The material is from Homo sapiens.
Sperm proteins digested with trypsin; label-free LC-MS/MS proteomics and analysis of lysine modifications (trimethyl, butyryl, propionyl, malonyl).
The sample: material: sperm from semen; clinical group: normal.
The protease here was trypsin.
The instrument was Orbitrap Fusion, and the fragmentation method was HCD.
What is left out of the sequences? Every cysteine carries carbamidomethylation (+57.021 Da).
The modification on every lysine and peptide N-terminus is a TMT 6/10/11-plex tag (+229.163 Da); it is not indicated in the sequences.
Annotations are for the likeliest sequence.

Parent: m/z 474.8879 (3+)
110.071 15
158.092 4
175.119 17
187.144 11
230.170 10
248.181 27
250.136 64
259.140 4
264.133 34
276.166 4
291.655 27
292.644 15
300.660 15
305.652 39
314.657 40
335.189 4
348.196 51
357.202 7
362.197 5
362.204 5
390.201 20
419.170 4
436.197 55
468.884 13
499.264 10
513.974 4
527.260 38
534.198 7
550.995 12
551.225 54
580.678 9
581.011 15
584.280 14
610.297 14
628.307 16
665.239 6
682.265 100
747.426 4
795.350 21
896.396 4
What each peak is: immonium H 110.071 | y1-NH3 158.092 | y1 175.119 | intact tag 230.170 | y2-NH3 259.140 | b2++ 264.133 | y2 276.166 | b3-H2O++ 305.652 | b3++ 314.657 | b4-H2O++ 362.197 | a1 362.204 | b1 390.201 | y3-NH3 419.170 | y3 436.197 | precursor-H2O+++ 468.884 | a2 499.264 | b2 527.260 | y4-NH3 534.198 | y4 551.225 | b3-H2O 610.297 | b3 628.307 | y5-NH3 665.239 | y5 682.265 | y6 795.350 | y7 896.396
Best hit: CHTIMN(deam)CTR (high, 99%)
Molecular formula: C53[13C]4H96N17[15N]O18S3
Explained intensity: 66%
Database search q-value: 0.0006
Protein: Succinate dehydrogenase [ubiquinone] iron-sulfur subunit, mitochondrial (SDHB, P21912)
Organism: Homo sapiens
Measured neutral mass: 1421.642 Da